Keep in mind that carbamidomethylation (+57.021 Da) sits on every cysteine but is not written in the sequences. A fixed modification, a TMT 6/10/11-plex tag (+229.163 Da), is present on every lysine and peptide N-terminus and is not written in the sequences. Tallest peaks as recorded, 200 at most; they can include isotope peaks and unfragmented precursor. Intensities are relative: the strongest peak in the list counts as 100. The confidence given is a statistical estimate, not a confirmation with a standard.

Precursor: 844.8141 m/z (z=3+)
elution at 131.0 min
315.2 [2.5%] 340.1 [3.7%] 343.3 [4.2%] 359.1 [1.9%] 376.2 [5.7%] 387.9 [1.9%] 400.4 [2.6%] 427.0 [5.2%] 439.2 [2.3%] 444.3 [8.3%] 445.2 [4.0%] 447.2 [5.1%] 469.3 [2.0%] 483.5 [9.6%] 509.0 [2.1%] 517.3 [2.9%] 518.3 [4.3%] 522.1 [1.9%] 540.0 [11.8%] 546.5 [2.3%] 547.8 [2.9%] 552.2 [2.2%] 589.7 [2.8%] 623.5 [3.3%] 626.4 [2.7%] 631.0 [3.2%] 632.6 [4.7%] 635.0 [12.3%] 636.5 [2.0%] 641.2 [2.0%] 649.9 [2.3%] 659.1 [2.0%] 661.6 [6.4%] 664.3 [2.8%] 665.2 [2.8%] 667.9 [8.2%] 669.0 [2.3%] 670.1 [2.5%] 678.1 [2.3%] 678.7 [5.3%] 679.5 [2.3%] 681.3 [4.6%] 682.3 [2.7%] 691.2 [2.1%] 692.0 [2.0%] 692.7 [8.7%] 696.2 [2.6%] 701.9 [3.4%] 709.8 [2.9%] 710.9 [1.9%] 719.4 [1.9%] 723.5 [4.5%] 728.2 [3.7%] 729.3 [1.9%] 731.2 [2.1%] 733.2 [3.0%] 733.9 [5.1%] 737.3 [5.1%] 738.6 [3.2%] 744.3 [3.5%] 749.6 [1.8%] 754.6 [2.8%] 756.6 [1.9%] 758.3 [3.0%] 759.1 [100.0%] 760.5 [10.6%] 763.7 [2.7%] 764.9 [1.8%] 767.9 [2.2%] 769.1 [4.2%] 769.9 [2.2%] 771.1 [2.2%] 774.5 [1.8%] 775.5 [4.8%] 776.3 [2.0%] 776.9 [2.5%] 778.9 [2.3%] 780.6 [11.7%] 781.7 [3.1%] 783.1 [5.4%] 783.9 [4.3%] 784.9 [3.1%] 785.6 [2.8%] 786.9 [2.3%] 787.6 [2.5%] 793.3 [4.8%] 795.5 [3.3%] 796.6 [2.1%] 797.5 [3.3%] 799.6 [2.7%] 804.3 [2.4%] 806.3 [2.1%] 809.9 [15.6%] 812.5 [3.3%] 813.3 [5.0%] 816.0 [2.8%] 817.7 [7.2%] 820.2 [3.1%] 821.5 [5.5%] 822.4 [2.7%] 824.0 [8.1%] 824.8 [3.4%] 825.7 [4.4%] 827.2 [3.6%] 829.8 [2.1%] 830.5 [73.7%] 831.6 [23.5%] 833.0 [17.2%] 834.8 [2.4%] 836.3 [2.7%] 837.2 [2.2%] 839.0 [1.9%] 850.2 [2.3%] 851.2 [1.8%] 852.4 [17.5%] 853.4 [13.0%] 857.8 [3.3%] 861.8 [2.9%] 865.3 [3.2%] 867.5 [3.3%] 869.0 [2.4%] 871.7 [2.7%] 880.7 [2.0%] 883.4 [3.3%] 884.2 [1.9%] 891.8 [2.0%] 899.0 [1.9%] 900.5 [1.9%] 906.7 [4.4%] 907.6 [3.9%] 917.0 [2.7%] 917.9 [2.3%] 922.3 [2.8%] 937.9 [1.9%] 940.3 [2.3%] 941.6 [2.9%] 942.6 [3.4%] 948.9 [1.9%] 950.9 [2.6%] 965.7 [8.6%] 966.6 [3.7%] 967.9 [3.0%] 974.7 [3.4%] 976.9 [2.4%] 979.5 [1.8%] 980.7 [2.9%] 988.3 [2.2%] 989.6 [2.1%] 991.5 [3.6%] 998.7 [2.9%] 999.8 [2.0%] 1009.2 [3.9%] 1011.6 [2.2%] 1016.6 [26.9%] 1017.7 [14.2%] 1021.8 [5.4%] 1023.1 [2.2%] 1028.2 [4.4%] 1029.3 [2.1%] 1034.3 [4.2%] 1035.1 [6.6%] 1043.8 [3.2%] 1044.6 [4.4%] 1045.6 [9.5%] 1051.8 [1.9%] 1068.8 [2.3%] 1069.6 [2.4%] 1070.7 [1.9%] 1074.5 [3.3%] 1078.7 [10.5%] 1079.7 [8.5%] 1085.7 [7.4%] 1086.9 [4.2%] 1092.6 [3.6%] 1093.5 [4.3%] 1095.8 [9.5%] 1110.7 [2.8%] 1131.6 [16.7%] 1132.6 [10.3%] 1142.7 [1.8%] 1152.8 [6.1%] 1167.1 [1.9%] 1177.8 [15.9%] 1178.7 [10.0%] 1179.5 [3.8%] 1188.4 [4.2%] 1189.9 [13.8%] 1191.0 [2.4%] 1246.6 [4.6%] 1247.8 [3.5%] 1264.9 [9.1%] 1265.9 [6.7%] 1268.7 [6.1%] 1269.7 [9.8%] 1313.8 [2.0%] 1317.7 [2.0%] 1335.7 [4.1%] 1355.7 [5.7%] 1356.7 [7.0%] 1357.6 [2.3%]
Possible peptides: {"ITPPVDILVSHDWPTNAAK": "99%"}
Mods: only the fixed ones
Molecular formula: C111[13C]8H188N26[15N]2O32
Monoisotopic mass: 2531.4154 Da
Intensity explained: 41%
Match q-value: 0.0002
Protein: Lariat debranching enzyme (PAPYR_2422, A0ABQ8UQE0)
Location: 166-184
Observed mass: 2531.420 Da
Fragment ions:
343.3 b1
376.2 y1
444.3 b2
483.5 b7(2+)
518.3 y3
540.0 b8(2+)
635.0 y9(2+)
759.1 b12(2+)
830.5 y6
831.6 y6 M+1
852.4 b13(2+) or b6
965.7 b7
966.6 b7 M+1
1016.6 y7
1017.7 y7 M+1
1078.7 b8
1079.7 b8 M+1
1095.8 y18(2+)
1131.6 y8
1132.6 y8 M+1
1177.8 b9
1178.7 b9 M+1
1264.9 b10
1265.9 b10 M+1
1268.7 y9
1355.7 y10

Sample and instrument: Taxon: Paratrimastix pyriformis. Conditions of this sample: material: cells; tmt channels: differential centrifugation subcellular fractions (LOPIT). Proteins were digested with trypsin. Instrument used: Orbitrap Fusion. Fragmentation used: CID. Fragments were measured at unit resolution, so match them within 0.5 m/z.